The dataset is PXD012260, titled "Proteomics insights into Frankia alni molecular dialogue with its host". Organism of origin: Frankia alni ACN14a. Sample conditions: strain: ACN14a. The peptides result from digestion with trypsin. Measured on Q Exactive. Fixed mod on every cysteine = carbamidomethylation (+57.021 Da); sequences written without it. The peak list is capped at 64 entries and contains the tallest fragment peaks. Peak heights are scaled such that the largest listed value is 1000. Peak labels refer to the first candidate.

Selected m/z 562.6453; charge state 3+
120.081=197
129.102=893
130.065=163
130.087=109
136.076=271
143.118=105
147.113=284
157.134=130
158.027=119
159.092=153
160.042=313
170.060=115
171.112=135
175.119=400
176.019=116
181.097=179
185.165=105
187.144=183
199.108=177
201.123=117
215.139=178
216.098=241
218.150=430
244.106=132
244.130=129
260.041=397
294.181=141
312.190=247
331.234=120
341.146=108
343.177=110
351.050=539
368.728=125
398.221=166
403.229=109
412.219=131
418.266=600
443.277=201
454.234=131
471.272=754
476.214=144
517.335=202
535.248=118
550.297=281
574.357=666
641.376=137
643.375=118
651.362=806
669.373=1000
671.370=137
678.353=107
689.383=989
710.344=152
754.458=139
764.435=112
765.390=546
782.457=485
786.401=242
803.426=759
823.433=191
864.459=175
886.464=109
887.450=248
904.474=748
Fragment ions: 129.10 y1-H2O; 130.09 y1-NH3; 147.11 y1; 159.09 W immonium; 171.11 internal-PT-CO; 181.10 internal-PT-H2O; 187.14 internal-TI-CO; 199.11 internal-PT; 201.12 y2-NH3; 215.14 internal-TI; 216.10 internal-TN; 218.15 y2; 244.11 internal-WG; 244.13 internal-GVS; 294.18 internal-PTI-H2O; 312.19 internal-PTI; 331.23 y3; 343.18 internal-WGV; 418.27 y4; 443.28 a4; 471.27 b4; 517.34 y5; 574.36 y6; 641.38 a6; 651.36 b6-H2O; 669.37 b6; 671.37 y7-H2O; 678.35 b13^2+; 689.38 y7; 754.46 a7; 782.46 b7; 786.40 y8-NH3; 803.43 y8; 886.46 y9-H2O; 887.45 y9-NH3; 904.47 y9
Candidates, best first:
#1 KWGVPTITNDGVSIAK, 0.99
Modifications: none
Theoretical neutral mass: 1684.9148 Da
Precursor error: -0.4 ppm
Matched intensity: 69%
Neutral mass: 1684.914 Da
Order not shown by the fragments: K1-V4, P5-T6